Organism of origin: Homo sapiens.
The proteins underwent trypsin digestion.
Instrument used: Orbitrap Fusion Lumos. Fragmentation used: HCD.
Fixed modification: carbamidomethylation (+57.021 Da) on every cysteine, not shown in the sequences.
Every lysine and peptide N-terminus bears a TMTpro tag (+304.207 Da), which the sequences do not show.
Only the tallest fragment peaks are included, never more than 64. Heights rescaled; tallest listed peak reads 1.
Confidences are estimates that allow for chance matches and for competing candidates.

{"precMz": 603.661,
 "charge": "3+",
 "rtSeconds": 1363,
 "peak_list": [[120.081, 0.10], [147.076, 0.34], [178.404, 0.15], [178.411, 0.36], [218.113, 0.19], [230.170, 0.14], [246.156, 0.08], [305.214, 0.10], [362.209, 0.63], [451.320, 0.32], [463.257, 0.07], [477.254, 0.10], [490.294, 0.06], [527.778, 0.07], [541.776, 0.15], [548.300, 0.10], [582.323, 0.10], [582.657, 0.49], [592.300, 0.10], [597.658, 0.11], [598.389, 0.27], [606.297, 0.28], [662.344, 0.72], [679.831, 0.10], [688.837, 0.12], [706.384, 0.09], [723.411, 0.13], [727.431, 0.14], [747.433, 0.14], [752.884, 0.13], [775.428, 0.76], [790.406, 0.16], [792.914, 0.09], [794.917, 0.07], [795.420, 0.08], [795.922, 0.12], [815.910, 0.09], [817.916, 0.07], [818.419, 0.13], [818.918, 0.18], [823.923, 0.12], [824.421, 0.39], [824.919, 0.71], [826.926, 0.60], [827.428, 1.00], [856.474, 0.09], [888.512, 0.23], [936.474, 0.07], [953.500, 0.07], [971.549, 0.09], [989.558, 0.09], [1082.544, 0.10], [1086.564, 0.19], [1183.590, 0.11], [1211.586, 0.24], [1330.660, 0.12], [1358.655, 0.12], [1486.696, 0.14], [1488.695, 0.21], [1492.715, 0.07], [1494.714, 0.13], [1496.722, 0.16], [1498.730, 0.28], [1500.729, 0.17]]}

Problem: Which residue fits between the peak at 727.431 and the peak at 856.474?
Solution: Spacing 129.043 -> glutamate (E), residue mass 129.043.

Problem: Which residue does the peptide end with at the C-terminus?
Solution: K, that is, lysine.

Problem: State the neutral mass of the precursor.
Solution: Take the m/z, subtract 1.00728, multiply what remains by 3, and you get 1807.961 Da.

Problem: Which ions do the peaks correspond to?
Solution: y1 at 451.320, y2 at 598.389, y3 at 727.431, y4 at 856.474, y6 at 1086.564, b3 at 723.411, b3(2+) at 362.209, b5 at 953.500, b5(2+) at 477.254, b6 at 1082.544, b6(2+) at 541.776, b7 at 1211.586, b7(2+) at 606.297, b8 at 1358.655, b8(2+) at 679.831, y7-H2O at 1183.590, y7-H2O(2+) at 592.300, y8-H2O at 1330.660, b3-NH3 at 706.384, b5-NH3 at 936.474, p-H2O(3+) at 597.658, imm. F at 120.081, whole tag at 305.214

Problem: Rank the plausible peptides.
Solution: RFDTEEEFK (near certain)

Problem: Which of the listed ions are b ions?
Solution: b3, b5, b6, b7 and b8.

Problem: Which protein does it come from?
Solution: Arginine--tRNA ligase, cytoplasmic (RARS1, P54136), residues 279 to 287.

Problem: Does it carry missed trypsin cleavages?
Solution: 1 missed, following R1.

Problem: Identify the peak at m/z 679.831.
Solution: m/z 679.831 is b8(2+): the first 8 residues (RFDTEEEF), charge 2+.